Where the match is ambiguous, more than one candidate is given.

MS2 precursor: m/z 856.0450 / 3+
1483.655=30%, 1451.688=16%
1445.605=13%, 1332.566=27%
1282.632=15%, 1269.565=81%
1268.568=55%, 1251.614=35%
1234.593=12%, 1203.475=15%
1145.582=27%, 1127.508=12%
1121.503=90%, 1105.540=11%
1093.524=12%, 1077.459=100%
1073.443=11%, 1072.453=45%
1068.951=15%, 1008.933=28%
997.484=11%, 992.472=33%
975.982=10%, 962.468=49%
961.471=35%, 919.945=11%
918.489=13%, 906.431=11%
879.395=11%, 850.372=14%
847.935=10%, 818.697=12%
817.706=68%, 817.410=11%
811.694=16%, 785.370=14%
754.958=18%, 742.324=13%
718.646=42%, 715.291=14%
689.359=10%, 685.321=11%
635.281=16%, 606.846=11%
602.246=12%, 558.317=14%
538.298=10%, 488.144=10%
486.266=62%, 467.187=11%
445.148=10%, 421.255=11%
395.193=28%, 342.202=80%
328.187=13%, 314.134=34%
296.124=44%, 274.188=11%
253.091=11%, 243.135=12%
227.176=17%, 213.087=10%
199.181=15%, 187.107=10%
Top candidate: DPTVHDDVLELEMDELNRHEC(cam) (confident)
Backbone bonds with an ion: 11 of 20
Protein: DNA-dependent protein kinase catalytic subunit (PRKDC, P78527)
Position in protein: 2073-2093
Measured neutral mass: 2565.113 Da
Residues the ladder does not order: D1-P2, D6-L9, D14-L16, N17-R18, H19-C21
Matched peaks: y3 at 445.148 | y5 at 715.291 | y8 at 1072.453 | y9 at 1203.475 | y9^2 at 602.246 | y11 at 1445.605 | y16^2 at 1008.933 | y17^2 at 1077.459 | b2 at 213.087 | b3 at 314.134 | b9 at 992.472 | b10 at 1121.503 | b11 at 1234.593 | y17-17^2 at 1068.951 | b3-18 at 296.124 | b4-18 at 395.193 | prec-17^3 at 850.372 | DVL internal at 328.187 | VHDD internal at 467.187
Probable co-eluting peptide: ILDVFC(cam)GSQMHFVR, charge 2, m/z 854.92; its peaks: b2 at 227.176 | y2 at 274.188 | b3 at 342.202 | y3 at 421.255 | y4 at 558.317 | y6 at 817.410 | y8 at 961.471 | y10 at 1268.568

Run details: Sampled organism(s): Homo sapiens. Sample conditions: run type: fraction series; strain: Hep3B; material: cells; health: hepatocellular carcinoma; method: Q Exactive, data-dependent LC-MS/MS; fraction: fraction 19. Fragmentation method: HCD.